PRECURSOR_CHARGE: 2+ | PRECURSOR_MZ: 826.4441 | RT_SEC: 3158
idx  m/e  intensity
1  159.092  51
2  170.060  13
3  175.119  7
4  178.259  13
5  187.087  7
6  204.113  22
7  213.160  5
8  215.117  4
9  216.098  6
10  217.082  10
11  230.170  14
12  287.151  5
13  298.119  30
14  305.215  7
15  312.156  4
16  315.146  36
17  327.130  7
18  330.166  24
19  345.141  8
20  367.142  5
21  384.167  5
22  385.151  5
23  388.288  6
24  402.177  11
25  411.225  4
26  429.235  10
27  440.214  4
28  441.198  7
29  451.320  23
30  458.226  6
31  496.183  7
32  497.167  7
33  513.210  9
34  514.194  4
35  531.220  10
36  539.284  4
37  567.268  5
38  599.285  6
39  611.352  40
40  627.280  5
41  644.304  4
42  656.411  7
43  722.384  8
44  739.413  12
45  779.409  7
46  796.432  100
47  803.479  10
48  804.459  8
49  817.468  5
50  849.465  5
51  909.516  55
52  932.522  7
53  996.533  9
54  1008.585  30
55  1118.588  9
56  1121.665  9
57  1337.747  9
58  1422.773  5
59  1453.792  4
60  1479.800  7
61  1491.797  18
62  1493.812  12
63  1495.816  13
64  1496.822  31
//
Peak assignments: imm. W at 159.092 | internal-IV at 213.160 | internal-QS at 216.098 | internal-SE at 217.082 | a2 at 287.151 | b2-NH3 at 298.119 | whole tag at 305.215 | internal-SEI-H2O at 312.156 | b2 at 315.146 | internal-QSE-H2O at 327.130 | internal-SEI at 330.166 | internal-QSE at 345.141 | b3-H2O at 384.167 | b3-NH3 at 385.151 | b3 at 402.177 | internal-SEIV at 429.235 | y1 at 451.320 | internal-QSEI at 458.226 | b4-H2O at 513.210 | b4-NH3 at 514.194 | b4 at 531.220 | y2 at 611.352 | b5-NH3 at 627.280 | b5 at 644.304 | y3-NH3 at 722.384 | y3 at 739.413 | y4-NH3 at 779.409 | y4 at 796.432 | y5 at 909.516 | y6 at 1008.585 | y7 at 1121.665 | y9 at 1337.747
Plausible peptides:
* WQSEIVIGQC[+57.0215]K[+304.2071] - 99%
Mods: carbamidomethylation on C10 and a TMTpro tag on K11 | Chemical formula: C67[13C]7H119N17[15N]2O21S | Calculated mass: 1650.8724 Da | Matched intensity: 66% | Backbone bonds with an ion: 9 of 10 | Protein match: Histidine-rich glycoprotein (Hrg, Q9ESB3) | Position in protein: 94-104 | Species: Mus musculus | Observed mass: 1650.874 Da | Order not fixed by the main ion series: W1-Q2

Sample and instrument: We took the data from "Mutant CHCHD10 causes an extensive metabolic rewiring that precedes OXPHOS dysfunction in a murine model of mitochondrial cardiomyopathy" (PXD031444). The biological material was derived from Mus musculus. The sample: material: heart. Enzymatic digestion was performed using trypsin. Precursors were fragmented using HCD; instrument: Orbitrap Fusion Lumos.